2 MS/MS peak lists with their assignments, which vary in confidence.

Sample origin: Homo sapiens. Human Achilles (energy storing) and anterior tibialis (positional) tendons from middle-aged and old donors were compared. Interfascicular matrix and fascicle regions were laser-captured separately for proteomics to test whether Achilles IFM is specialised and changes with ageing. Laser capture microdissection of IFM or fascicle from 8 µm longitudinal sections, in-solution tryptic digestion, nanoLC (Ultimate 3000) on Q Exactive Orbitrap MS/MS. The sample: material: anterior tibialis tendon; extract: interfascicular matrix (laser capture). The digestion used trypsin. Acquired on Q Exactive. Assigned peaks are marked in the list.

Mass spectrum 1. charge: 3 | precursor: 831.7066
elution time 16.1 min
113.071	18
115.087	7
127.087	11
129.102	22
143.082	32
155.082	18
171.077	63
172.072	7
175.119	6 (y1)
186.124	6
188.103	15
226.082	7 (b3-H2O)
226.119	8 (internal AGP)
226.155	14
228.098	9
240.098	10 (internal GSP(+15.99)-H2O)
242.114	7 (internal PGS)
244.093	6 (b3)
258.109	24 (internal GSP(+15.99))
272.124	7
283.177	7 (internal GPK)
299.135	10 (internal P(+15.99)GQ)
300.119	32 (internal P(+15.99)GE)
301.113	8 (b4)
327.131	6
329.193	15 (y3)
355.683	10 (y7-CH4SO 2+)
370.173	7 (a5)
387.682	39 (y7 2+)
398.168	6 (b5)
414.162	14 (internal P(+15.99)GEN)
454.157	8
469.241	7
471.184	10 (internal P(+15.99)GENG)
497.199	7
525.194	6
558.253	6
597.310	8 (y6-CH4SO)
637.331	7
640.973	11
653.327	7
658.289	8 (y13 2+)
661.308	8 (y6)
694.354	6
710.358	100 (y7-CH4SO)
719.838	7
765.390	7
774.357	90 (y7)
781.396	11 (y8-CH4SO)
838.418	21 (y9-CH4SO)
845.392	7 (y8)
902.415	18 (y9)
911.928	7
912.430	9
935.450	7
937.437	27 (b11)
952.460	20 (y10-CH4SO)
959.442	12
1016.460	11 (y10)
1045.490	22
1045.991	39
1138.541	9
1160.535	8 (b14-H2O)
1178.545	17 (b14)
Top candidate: GDAGPAGPKGEPGSP(+15.99)GENGAP(+15.99)GQM(+15.99)GPR
Assignment confidence: 0.35
Close rivals: another sequence or form, probability 0.65

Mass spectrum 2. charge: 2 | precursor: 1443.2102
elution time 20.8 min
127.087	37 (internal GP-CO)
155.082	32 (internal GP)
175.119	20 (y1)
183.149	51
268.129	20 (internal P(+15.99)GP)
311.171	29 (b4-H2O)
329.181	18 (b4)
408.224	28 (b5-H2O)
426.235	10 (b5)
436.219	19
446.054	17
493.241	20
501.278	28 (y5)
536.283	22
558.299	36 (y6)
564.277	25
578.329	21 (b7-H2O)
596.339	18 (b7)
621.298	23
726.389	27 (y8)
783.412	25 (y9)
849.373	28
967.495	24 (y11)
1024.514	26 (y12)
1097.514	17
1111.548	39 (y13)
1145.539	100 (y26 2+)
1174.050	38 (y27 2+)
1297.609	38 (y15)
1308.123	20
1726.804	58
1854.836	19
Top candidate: GLTGPIGP(+15.99)P(+15.99)GPAGAP(+15.99)GDKGESGPSGPAGPTGAR
Assignment confidence: 0.20
Close rivals: GLTGPIGPP(+15.99)GP(+15.99)AGAP(+15.99)GDKGESGPSGPAGPTGAR, probability 0.20; another sequence or form, probability 0.60
These differ only in where the modification sits.